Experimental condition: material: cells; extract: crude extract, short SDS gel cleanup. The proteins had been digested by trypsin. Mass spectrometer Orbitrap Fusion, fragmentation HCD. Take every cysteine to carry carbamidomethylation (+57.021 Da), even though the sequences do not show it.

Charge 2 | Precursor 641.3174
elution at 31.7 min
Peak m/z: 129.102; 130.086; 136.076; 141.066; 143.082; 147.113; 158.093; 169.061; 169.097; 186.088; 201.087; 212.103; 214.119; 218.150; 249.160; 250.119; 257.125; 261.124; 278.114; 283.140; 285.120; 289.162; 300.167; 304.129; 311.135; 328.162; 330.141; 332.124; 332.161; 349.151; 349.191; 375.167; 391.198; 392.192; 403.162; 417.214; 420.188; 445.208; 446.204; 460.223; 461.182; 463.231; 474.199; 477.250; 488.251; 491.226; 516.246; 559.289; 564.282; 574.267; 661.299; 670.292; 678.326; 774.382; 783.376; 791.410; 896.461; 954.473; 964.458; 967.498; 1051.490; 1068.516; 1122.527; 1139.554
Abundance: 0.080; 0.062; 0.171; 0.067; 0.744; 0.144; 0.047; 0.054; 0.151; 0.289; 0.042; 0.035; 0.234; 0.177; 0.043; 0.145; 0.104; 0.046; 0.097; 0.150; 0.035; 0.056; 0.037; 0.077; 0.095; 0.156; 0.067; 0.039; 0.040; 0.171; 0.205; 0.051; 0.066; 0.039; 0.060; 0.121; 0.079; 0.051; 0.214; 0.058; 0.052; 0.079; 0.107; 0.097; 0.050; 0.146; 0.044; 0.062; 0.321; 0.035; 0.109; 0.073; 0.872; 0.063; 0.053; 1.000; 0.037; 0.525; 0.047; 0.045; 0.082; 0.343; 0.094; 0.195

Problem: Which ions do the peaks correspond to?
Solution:
- 147.113: y1
- 218.150: y2
- 349.191: y3
- 477.250: y4
- 564.282: y5
- 678.326: y6
- 791.410: y7
- 954.473: y8
- 1068.516: y9
- 1139.554: y10
- 143.082: b2
- 214.119: b3
- 328.162: b4
- 491.226: b5
- 129.102: y1-H2O
- 130.086: y1-NH3
- 332.161: y3-NH3
- 460.223: y4-NH3
- 661.299: y6-NH3
- 774.382: y7-NH3
- 1051.490: y9-NH3
- 1122.527: y10-NH3
- 311.135: b4-NH3
- 474.199: b5-NH3
- 300.167: a4
- 463.231: a5
- 158.093: AN-CO internal
- 186.088: AN internal
- 250.119: NY-CO internal
- 257.125: AAN internal
- 278.114: NY internal
- 330.141: NSQ internal
- 349.151: ANY internal
- 391.198: NYL internal
- 420.188: AANY internal
- 461.182: NSQM internal
- 136.076: imm Y

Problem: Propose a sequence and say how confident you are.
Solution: AAANYLNSQMAK, confident

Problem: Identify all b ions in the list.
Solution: b2, b3, b4 and b5.

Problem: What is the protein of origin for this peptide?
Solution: Branched-chain-amino-acid aminotransferase (ilvE, A0AA86DX30, Sulfurospirillum multivorans), residues 159 to 170.

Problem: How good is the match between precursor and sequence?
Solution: Taking 641.3164 as the calculated m/z, the error equals +1.5 ppm.

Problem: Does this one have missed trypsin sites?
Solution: Zero.